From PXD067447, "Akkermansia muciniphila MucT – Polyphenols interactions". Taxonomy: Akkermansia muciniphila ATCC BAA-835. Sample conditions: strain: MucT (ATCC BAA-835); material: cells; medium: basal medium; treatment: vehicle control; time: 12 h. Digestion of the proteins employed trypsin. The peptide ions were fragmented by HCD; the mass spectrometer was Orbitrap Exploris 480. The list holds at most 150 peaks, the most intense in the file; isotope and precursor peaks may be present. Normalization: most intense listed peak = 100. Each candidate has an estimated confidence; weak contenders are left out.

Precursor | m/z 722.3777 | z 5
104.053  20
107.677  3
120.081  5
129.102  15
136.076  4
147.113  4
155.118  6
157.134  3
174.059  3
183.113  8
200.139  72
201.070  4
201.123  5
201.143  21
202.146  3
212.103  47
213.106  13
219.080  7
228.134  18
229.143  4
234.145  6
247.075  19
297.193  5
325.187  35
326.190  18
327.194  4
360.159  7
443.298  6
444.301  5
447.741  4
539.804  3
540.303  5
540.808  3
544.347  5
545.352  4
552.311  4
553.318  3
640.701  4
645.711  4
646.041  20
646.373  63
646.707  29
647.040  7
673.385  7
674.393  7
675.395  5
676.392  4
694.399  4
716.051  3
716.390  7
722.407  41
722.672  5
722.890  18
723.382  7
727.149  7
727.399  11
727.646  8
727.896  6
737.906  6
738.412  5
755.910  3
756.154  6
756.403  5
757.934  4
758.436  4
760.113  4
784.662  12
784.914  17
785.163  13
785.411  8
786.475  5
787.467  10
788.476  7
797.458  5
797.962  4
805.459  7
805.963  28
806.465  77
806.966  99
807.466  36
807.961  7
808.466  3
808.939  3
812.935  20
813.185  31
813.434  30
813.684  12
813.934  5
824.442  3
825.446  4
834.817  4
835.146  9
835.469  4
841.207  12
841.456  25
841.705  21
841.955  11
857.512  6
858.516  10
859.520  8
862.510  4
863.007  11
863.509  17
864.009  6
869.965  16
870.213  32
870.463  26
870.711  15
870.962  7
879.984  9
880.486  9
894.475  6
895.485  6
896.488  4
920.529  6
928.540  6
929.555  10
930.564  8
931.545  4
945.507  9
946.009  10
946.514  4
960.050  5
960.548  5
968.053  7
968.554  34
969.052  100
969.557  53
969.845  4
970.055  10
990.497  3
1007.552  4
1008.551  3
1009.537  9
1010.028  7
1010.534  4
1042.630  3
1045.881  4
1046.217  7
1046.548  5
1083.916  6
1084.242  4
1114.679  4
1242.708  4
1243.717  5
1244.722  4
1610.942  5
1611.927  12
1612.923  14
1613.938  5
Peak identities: 147.113 y1 | 234.145 y2 | 646.373 y6 | 694.399 y12 2+ | 737.906 y13 2+ | 879.984 y16 2+ | 945.507 y17 2+ | 1009.537 y18 2+ | 716.051 y19 3+ | 1007.552 y26 3+ | 1045.881 y27 3+ | 247.075 b2 | 360.159 b3 | 129.102 y1-H2O | 201.123 y4-NH3 2+ | 219.080 a2 | 104.053 imm M | 136.076 imm Y | 716.390 y19 3+ isotope | 738.412 y13 2+ isotope | 880.486 y16 2+ isotope | 946.009 y17 2+ isotope | 946.514 y17 2+ 2nd isotope | 1046.217 y27 3+ isotope | 1046.548 y27 3+ 2nd isotope
Peptide matches:
  MDILDDPVRMYLKQMGQVSLLTREEEVAISK (90%)
PTMs: none; Mass error: +1.7 ppm; Share of listed intensity explained: 14%; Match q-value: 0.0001; From protein: RNA polymerase sigma factor SigA (sigA, B2UM02); Position in protein: 237-267; Neutral mass: 3606.852 Da; Stretches of unproven order: M1-D2, D6-L12, G16-V18, L20-E25, E26-I29
Further peaks fit a co-eluting peptide: NLPNIPGTIEALAALETPKAK [z=3] - 228.134 b2 | 325.187 b3 | 443.298 y4 | 544.347 y5 | 552.311 b5 | 673.385 y6 | 786.475 y7 | 857.512 y8